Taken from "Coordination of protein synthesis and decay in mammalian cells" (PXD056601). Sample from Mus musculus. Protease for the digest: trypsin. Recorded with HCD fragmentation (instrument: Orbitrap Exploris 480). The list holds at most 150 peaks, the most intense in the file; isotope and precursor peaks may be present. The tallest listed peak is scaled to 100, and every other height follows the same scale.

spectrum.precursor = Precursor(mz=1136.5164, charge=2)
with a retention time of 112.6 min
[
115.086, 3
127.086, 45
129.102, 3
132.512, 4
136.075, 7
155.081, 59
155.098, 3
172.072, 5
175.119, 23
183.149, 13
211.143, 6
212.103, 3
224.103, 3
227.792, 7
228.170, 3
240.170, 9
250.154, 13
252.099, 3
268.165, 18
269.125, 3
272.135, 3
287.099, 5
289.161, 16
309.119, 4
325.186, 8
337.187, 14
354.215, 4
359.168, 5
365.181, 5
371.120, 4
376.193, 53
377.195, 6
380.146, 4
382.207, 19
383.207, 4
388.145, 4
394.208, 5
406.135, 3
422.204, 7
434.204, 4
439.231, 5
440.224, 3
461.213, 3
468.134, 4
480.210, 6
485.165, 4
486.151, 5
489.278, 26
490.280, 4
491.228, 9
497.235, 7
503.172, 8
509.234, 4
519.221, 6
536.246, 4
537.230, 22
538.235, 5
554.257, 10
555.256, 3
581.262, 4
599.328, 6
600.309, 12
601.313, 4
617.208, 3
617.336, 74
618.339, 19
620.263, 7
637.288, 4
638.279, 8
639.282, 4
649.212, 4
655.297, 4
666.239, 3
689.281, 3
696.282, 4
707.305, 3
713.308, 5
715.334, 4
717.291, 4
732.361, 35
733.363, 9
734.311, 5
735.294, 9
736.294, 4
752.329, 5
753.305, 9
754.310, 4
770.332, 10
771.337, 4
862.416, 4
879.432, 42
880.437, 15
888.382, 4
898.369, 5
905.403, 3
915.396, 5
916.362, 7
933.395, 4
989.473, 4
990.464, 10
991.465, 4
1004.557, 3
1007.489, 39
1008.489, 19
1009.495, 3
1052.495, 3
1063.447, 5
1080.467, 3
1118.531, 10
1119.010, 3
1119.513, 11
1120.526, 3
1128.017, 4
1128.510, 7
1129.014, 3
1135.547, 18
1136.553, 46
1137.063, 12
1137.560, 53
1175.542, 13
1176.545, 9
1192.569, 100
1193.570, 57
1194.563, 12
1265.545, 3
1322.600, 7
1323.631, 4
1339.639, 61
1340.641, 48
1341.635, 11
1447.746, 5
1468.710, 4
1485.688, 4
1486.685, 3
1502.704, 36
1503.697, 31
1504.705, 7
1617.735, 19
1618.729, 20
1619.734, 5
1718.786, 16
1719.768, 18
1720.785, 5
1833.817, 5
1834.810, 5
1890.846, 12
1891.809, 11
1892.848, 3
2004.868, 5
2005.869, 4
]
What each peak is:
y1: 175.119
y2: 289.161
y3: 376.193
y4: 489.278
y5: 617.336
y6: 732.361
y7: 879.432
y8: 1007.489
y10: 1192.569
y11: 1339.639
y12: 1502.704
y13: 1617.735
y14: 1718.786
y15: 1833.817
y17: 2004.868
b2: 155.081
b3: 268.165
b4: 382.207
b5: 439.231
b6: 554.257
b8: 770.332
b9: 933.395
b10: 1080.467
b12: 1265.545
y2-NH3: 272.135
y3-NH3: 359.168
y5-H2O: 599.328
y5-NH3: 600.309
y6-NH3: 715.334
y8-H2O: 989.473
y8-NH3: 990.464
y9-NH3: 1118.531
y10-NH3: 1175.542
y11-NH3: 1322.600
y12-NH3: 1485.688
b3-H2O: 250.154
b4-NH3: 365.181
b5-NH3: 422.204
b6-H2O: 536.246
b6-NH3: 537.230
b7-H2O: 637.288
b7-NH3: 638.279
b8-NH3: 753.305
b9-NH3: 916.362
a2: 127.086
a3: 240.170
a4: 354.215
a9: 905.403
internal-NG: 172.072
internal-PL-CO: 183.149
internal-PL: 211.143
internal-NGD: 287.099
internal-PLN: 325.186
internal-TDY: 380.146
internal-NGDT: 388.145
internal-FGQQ: 461.213
internal-PLNGD: 497.235
internal-QQFD: 519.221
imm. Y: 136.075
y3 13C: 377.195
b4 13C: 383.207
y4 13C: 490.280
b6-NH3 13C: 538.235
b6 13C: 555.256
y5-NH3 13C: 601.313
y5 13C: 618.339
b7-NH3 13C: 639.282
y6 13C: 733.363
b8-NH3 13C: 754.310
b8 13C: 771.337
y7 13C: 880.437
y8-NH3 13C: 991.465
y8 13C: 1008.489
y8 13C2: 1009.495
y10-NH3 13C: 1176.545
y10 13C: 1193.570
y10 13C2: 1194.563
y11 13C: 1340.641
y11 13C2: 1341.635
y12-NH3 13C: 1486.685
y12 13C: 1503.697
y12 13C2: 1504.705
y13 13C: 1618.729
y13 13C2: 1619.734
y15 13C: 1834.810
y17 13C: 2005.869
Best candidate: GPLNGDTDYFGQQFDQLSNR (high)
Formula: C98H142N28O35; Calculated monoisotopic mass: 2271.0192 Da; Explained intensity: 75%; Bonds covered: 17 of 19; Protein match: Disabled homolog 2 (Dab2, P98078); Position in protein: 334-353; Protein's organism: Mus musculus